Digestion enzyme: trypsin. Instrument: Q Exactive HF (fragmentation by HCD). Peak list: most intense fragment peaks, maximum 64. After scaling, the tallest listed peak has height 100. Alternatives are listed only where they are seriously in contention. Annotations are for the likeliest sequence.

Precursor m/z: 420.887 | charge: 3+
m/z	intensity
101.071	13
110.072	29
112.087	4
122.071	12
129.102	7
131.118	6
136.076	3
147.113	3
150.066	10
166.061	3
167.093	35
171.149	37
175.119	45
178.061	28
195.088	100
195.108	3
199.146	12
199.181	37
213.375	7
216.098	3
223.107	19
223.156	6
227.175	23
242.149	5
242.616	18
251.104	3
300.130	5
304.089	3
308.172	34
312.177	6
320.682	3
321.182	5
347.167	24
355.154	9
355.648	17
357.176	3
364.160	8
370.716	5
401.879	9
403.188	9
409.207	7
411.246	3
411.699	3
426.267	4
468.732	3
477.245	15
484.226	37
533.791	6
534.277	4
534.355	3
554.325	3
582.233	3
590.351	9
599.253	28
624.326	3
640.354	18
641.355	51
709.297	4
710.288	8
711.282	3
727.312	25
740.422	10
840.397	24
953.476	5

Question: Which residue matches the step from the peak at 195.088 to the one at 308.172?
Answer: Subtraction gives 113.084, which matches the residue mass of leucine or isoleucine (L/I) (113.084).

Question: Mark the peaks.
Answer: 101.071 is immonium Q, 110.072 is immonium H, 112.087 is immonium R-NH3, 167.093 is a(2), 175.119 is y(1), 195.088 is b(2), 199.181 is int IL-CO, 227.175 is int IL, 242.149 is int LQ, 242.616 is y(4)++, 300.130 is y(5)++, 308.172 is b(3), 347.167 is y(3), 355.154 is y(6)-H2O++, 355.648 is y(6)-NH3++, 357.176 is int LQD, 364.160 is y(6)++, 401.879 is y(10)+++, 411.699 is y(7)-H2O++, 468.732 is y(8)-NH3++, 477.245 is y(8)++, 484.226 is y(4), 533.791 is y(9)++, 599.253 is y(5), 709.297 is y(6)-H2O, 710.288 is y(6)-NH3, 727.312 is y(6), 840.397 is y(7), 953.476 is y(8)

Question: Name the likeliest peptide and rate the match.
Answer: GHILLQDHGDR - almost certain, 99%